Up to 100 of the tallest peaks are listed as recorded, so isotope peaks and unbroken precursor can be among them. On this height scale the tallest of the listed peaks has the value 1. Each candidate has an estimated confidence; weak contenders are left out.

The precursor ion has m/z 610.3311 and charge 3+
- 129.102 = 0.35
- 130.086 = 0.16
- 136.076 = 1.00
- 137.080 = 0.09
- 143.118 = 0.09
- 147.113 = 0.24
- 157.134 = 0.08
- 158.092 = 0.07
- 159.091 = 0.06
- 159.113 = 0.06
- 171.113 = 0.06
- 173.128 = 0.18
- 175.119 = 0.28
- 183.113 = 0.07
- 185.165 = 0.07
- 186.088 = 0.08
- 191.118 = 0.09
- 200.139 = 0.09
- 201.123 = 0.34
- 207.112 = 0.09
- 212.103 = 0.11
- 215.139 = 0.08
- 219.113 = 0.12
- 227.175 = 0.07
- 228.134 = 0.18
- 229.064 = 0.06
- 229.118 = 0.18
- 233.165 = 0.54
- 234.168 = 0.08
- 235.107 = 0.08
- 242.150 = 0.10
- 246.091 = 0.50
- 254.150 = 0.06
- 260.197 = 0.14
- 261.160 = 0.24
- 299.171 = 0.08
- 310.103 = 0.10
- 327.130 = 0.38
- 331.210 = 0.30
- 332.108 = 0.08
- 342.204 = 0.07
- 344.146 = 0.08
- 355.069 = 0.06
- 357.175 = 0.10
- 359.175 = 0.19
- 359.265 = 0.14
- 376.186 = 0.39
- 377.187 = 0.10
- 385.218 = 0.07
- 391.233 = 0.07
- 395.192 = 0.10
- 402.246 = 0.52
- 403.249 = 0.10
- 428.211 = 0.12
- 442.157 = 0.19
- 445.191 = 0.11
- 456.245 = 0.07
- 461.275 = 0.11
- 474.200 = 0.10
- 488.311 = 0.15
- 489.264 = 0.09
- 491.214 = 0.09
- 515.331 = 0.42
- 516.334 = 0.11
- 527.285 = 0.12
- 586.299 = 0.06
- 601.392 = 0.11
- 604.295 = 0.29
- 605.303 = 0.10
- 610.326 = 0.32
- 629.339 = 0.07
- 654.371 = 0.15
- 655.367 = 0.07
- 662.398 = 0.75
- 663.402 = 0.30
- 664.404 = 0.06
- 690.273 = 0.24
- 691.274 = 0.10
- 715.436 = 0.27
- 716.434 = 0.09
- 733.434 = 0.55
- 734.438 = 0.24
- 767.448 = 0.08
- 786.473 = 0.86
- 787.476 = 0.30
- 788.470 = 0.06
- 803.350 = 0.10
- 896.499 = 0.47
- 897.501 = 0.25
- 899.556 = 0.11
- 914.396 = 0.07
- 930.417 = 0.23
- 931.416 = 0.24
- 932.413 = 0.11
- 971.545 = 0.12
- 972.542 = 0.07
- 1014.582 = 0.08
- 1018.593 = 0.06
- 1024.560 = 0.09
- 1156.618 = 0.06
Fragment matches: 147.113 [y_1 +K], 260.197 [y_2 +L], 359.265 [y_3 +V], 488.311 [y_4 +E], 601.392 [y_5 +I], 715.436 [y_6 +N], 786.473 [y_7 +A], 899.556 [y_8 +I], 1014.582 [y_9 +N(+0.98)], 261.160 [b_2 +FL], 376.186 [b_3 +D], 604.295 [b_5 +ID], 930.417 [b_8 +PNN(+0.98)], 129.102 [y_1-H2O], 130.086 [y_1-NH3], 233.165 [a_2], 610.326 [precursor+++], 299.171 [int. IAN], 327.130 [int. DPN], 342.204 [int. LDI], 344.146 [int. DID], 357.175 [int. NIE], 428.211 [int. ANIE], 442.157 [int. DPNN(+0.98)], 456.245 [int. NIEV], 234.168 [a_2 13C], 377.187 [b_3 13C], 605.303 [b_5 13C], 716.434 [y_6 13C], 787.476 [y_7 13C], 931.416 [b_8 13C], 932.413 [b_8 13C2]
Candidate: FLDIDPNN(+0.98)IANIEVLK
P(correct): 95%
Other contenders: none in contention
Calculated mass: 1827.9618 Da
Precursor error: +5.3 ppm
Bonds covered: 12 of 15
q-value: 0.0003
Precursor neutral mass: 1827.971 Da
Order taken from the database: F1-L2, I4-D5, P6-N7

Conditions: Sampled organism(s): Maribacter sp. MAR_2009_72. Sample details: strain: MAR_2009_72 (DSM 29384); material: cells; medium: HaHa_100V with 0.3 g/L casamino acids; treatment: galactose; dose: 2 g/L; time: harvest at OD600 0.25. Digestion of the proteins employed trypsin. MS instrument: Q Exactive HF | fragmentation: HCD.